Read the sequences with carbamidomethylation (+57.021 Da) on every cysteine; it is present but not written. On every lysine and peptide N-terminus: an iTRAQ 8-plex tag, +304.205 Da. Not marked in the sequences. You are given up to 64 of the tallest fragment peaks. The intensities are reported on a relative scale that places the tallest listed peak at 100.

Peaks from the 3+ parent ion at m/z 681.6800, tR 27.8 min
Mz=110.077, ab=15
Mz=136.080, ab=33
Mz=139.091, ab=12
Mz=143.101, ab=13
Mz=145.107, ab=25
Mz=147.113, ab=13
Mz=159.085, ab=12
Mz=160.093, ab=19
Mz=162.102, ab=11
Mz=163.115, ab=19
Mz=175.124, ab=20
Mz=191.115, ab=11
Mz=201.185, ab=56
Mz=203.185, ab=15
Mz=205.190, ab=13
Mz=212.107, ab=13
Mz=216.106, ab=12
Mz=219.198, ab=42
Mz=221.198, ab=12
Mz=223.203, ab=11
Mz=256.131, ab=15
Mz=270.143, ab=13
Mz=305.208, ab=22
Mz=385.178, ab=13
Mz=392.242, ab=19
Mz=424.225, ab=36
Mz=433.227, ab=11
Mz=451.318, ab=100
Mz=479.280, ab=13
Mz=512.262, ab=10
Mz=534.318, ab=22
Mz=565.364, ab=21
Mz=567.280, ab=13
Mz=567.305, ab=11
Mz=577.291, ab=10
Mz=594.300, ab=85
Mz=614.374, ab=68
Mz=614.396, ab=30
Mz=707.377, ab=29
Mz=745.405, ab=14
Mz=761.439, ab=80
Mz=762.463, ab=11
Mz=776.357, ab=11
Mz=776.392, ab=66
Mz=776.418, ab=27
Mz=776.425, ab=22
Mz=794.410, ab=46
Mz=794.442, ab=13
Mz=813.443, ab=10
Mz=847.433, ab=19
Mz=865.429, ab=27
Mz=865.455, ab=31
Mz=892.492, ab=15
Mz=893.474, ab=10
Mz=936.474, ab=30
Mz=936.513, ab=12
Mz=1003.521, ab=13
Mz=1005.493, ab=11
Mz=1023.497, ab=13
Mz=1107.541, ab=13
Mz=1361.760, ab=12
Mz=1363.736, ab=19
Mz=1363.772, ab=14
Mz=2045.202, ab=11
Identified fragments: [(451.318, "y1"), (614.374, "y2"), (761.439, "y3"), (892.492, "y4"), (392.242, "b1"), (479.280, "b2"), (594.300, "b3"), (707.377, "b4"), (794.410, "b5"), (865.455, "b6"), (936.474, "b7"), (1003.521, "y5-NH3"), (776.418, "b5-H2O"), (847.433, "b6-H2O"), (1005.493, "b8-H2O"), (305.208, "tag ion")]
Candidate sequences:
1. SSDLSAASQMFYK (99%)
PTMs: only the fixed ones
Formula: C76[13C]14H143N21[15N]2O28S
Theoretical neutral mass: 2042.0604 Da
Intensity explained: 41%
Protein's organism: Arachis hypogaea
Precursor neutral mass: 2042.018 Da
Residues whose order the peaks leave open: S8-Q9

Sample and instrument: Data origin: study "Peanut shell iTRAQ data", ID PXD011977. Sample species: Arachis hypogaea. Conditions of this sample: run type: fraction series; material: shell; extract: high-pH reversed-phase peptide fraction; itraq channels: mixed treatment conditions. Digestion enzyme: trypsin. Data were collected on TripleTOF 5600.